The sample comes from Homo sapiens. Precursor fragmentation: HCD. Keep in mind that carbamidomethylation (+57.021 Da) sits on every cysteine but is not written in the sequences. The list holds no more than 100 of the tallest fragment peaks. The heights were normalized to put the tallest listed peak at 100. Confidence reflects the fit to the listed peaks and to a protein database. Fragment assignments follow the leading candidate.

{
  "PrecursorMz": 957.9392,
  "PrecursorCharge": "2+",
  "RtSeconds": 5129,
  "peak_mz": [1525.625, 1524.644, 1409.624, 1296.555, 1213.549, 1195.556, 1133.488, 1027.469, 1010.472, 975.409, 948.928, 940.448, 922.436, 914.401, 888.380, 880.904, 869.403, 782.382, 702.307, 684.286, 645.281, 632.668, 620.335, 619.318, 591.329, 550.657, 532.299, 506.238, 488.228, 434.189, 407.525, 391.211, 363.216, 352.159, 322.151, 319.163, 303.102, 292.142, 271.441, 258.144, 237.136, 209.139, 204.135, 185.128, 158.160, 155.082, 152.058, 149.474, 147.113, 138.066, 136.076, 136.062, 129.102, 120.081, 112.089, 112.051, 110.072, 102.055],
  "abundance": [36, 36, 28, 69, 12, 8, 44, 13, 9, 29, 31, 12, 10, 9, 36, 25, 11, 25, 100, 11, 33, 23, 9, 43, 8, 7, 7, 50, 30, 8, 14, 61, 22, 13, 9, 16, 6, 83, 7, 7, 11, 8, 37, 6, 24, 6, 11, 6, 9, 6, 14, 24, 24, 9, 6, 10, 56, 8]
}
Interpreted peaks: 702.307: y7 | 292.142: b3 | 1296.555: y12 | 391.211: b4 | 110.072: H immonium | 506.238: b5 | 1133.488: y11 | 619.318: b6 | 204.135: y2 | 888.380: y8 | 1524.644: y14 | 645.281: y6 | 948.928: precursor-H2O^2+ | 488.228: b5-H2O | 975.409: y9 | 1409.624: y13 | 880.904: y16^2+ | 782.382: b7 | 129.102: y1-H2O | 363.216: a4 | 319.163: y3 | 136.076: Y immonium | 352.159: int. HVD | 1027.469: b10 | 1213.549: b11 | 940.448: b9 | 869.403: b8 | 684.286: y7-H2O | 237.136: int. HV | 922.436: b9-H2O | 147.113: y1 | 434.189: y4 | 209.139: int. HV-CO | 591.329: a6 | 1195.556: b11-H2O | 155.082: b2
Best candidate: PGHVDIYSASWGPNDDGK
Assignment confidence: 99%
Alternatives: none in contention
Mods: none
Molecular formula: C84H119N23O29
Calculated mass: 1913.8544 Da
Mass error: +4.9 ppm
Source protein: Neuroendocrine convertase 1 (PCSK1, P29120)
Organism: Homo sapiens